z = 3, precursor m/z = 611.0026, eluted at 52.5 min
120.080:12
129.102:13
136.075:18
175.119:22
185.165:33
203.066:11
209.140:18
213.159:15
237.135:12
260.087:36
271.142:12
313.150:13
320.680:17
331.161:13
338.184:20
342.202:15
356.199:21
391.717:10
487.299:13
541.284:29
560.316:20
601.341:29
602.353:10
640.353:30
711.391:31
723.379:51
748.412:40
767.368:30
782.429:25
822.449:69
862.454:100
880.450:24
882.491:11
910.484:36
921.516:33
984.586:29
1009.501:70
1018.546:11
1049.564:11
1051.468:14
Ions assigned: y1 at 175.12 | y5 at 560.32 | y6 at 723.38 | y7 at 822.45 | y8 at 921.52 | y9 at 1049.56 | b5 at 541.28 | b5²⁺ at 271.14 | b6 at 640.35 | b6²⁺ at 320.68 | b7 at 711.39 | b8 at 782.43 | b8²⁺ at 391.72 | b9 at 910.48 | a9 at 882.49 | immonium Y at 136.08
Candidate sequences: {"RQAANVAAQVVYANSLR": "very high, 99%"}
Calculated mass: 1829.9860 Da | Matched intensity: 41% | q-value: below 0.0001 | From protein: Rhoptry protein ROP13 (ROP13, A0A125YIL1) | Residues: 382-398 | Neutral mass: 1829.986 Da | Residues the ladder does not order: R1-N5, A13-L16
Looks chimeric with: IVEISQVDYR, charge 2, m/z 611.33; its peaks: b2 at 213.16 | y2 at 338.18 | b3 at 342.20 | y6 at 767.37 | y7 at 880.45 | y8 at 1009.50

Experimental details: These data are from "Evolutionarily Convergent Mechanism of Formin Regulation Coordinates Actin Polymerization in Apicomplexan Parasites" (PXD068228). The specimen is from Toxoplasma gondii ME49. The sample: strain: ME49; extract: in-gel tryptic digest. Protease for the digest: trypsin. Acquired on Orbitrap Eclipse.